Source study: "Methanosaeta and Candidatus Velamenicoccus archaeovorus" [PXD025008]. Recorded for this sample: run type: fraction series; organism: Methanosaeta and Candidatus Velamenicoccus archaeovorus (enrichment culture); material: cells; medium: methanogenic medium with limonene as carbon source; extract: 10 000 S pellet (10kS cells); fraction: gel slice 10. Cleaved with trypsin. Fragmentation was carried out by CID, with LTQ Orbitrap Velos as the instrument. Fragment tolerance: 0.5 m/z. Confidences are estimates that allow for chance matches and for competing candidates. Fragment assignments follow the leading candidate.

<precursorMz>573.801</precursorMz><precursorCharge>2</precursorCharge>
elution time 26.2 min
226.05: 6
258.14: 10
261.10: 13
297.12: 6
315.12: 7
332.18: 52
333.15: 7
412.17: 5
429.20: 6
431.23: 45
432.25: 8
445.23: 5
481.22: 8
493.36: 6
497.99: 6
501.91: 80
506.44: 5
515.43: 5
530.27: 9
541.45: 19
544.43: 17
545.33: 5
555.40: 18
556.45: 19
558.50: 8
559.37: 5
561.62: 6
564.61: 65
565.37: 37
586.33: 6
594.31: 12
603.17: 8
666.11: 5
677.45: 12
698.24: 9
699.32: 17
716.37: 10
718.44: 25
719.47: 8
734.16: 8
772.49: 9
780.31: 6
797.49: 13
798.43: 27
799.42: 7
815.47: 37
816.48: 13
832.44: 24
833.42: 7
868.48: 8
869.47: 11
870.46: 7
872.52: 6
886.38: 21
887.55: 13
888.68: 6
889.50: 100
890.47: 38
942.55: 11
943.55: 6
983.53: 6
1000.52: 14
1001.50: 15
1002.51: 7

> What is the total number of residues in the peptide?
11 amino acid residues.

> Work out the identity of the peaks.
ion	m/z
y2+ +NK	261.10
y3+ +A	332.18
y4+ +V	431.23
y5+ +I	544.43
y6+ +C(pam)	718.44
y7+ +N	832.44
y8+ +G	889.50
y8++	445.23
y9++ +I	501.91
y10++ +G	530.27
b3+ +SGI	258.14
b5+ +GN	429.20
b6+ +C(pam)	603.17
b7+ +I	716.37
b8+ +V	815.47
b9+ +A	886.38
b10+ +N	1000.52
y8-NH3+	872.52
b4-H2O+	297.12
b5-NH3+	412.17
b6-NH3+	586.33
b7-NH3+	699.32
b8-H2O+	797.49
b8-NH3+	798.43
b9-H2O+	868.48
b9-NH3+	869.47
b10-NH3+	983.53
precursor-H2O++	564.61
y4+ isotope	432.25
y5+ isotope	545.33
y6+ isotope	719.47
b8-NH3+ isotope	799.42
b8+ isotope	816.48
y7+ isotope	833.42
b9-NH3+ isotope	870.46
b9+ isotope	887.55
y8+ isotope	890.47

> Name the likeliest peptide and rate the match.
SGIGNC(pam)IVANK
Confidence in the match: 99%

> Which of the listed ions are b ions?
b3, b5, b6, b7, b8, b9 and b10.

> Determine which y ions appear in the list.
y2, y3, y4, y5, y6, y7, y8, y9 and y10.

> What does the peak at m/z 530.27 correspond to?
Assignment for m/z 530.27: y10++, i.e. the last 10 residues (GIGNCIVANK), charge 2+.

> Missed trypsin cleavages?
No.